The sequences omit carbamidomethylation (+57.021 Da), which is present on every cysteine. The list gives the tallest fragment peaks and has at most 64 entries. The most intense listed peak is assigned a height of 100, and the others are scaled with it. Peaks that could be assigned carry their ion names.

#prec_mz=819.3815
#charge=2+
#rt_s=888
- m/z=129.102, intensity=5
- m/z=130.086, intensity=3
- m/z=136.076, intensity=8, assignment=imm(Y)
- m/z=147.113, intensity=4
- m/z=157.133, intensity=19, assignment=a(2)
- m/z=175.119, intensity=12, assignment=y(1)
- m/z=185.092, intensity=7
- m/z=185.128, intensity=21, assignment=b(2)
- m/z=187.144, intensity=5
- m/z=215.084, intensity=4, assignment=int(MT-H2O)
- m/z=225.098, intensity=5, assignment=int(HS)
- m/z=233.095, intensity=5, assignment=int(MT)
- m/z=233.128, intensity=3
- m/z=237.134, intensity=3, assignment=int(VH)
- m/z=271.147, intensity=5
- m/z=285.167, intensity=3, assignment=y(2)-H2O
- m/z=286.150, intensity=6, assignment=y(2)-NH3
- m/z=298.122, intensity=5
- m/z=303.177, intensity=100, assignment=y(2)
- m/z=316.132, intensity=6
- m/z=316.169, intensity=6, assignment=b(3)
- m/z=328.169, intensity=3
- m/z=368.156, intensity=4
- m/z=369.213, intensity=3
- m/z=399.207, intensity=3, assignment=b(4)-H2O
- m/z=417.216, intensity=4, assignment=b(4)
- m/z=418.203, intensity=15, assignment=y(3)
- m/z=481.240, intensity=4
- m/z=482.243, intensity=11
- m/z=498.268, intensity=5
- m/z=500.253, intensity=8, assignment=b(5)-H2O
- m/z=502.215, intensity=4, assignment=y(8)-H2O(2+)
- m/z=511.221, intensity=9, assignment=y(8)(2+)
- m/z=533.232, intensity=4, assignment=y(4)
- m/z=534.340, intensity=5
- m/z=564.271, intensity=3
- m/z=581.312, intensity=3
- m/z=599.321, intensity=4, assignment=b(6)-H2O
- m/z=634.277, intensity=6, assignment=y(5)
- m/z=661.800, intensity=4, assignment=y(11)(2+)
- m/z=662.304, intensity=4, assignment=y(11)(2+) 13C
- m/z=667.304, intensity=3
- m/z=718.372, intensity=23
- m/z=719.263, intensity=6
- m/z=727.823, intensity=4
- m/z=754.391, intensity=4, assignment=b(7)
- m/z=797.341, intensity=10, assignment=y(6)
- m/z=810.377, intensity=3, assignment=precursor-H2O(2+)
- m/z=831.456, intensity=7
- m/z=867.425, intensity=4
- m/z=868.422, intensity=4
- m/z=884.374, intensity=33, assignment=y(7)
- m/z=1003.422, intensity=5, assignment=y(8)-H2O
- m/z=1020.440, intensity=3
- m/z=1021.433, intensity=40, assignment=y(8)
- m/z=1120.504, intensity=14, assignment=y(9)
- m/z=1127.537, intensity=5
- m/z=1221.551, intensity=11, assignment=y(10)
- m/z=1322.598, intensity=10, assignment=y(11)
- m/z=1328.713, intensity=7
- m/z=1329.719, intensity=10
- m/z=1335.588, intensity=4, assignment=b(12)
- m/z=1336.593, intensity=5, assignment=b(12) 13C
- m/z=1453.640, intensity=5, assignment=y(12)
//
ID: ALMTTVHSYTN[Deamidated]DQR, 99%
Modifications: deamidation on N11; Calculated mass: 1636.7515 Da; Mass error: -1.9 ppm; Cleavages seen: 12 of 13; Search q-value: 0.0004; Organism: Coprothermobacter proteolyticus; Observed mass: 1636.748 Da

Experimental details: Sample details: organism: SEM1b microbial consortium (Ruminiclostridium thermocellum, Coprothermobacter proteolyticus, Methanothermobacter thermautotrophicus and others); material: cells from culture; medium: spruce cellulose medium; time: 13 h. Digestion was done with trypsin. Measured on Q Exactive (HCD).